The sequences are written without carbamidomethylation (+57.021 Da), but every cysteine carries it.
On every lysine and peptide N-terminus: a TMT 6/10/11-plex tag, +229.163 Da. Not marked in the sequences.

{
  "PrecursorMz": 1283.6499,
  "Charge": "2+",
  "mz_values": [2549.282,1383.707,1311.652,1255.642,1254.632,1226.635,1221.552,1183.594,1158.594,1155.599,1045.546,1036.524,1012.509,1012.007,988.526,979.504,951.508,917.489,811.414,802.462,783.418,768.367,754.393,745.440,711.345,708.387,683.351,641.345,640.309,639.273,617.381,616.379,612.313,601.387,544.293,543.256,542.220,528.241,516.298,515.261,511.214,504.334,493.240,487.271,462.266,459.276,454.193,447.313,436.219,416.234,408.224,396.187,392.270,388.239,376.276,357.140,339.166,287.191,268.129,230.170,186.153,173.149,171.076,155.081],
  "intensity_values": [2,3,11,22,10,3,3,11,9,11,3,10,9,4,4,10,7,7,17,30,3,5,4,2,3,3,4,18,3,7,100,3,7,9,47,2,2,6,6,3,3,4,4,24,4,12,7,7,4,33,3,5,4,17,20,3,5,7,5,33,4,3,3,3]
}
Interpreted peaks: 155.081 = GP internal, 171.076 = P(ox)G internal, 230.170 = intact tag, 268.129 = GPP(ox) internal, 287.191 = b1, 339.166 = AGPP(ox) internal, 357.140 = P(ox)GAD internal, 376.276 = y1, 388.239 = a2, 396.187 = P(ox)GPAG internal, 416.234 = b2, 436.219 = PP(ox)GPA internal, 447.313 = y2, 454.193 = PP(ox)GAD internal, 459.276 = a3, 487.271 = b3, 493.240 = PP(ox)GPAG internal, 504.334 = y3, 511.214 = PP(ox)GADG internal, 516.298 = a4, 542.220 = P(ox)GADGQ internal, 543.256 = P(ox)GPAGF internal, 544.293 = b4, 617.381 = y4, 641.345 = b5, 683.351 = y13-H2O^2+, 745.440 = y5, 754.393 = b6, 783.418 = a7, 802.462 = y6, 811.414 = b7, 917.489 = y7, 951.508 = a9, 979.504 = b9, 988.526 = y8, 1012.007 = y20^2+, 1012.509 = y20^2+ iso1, 1036.524 = b10, 1045.546 = y9, 1155.599 = a11, 1158.594 = y10, 1183.594 = b11, 1226.635 = a12, 1254.632 = b12, 1255.642 = y11, 1311.652 = b13, 1383.707 = y13
Sequence: GEAGPP(ox)GPAGFAGPP(ox)GADGQP(ox)GAK, probability 0.75

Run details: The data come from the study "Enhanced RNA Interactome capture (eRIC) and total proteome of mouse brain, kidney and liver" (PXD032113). The sample originates from Mus musculus. Sample details: strain: C57BL/6J; genotype: wild type. Digest: trypsin. Note that the instrument was Orbitrap Fusion Lumos.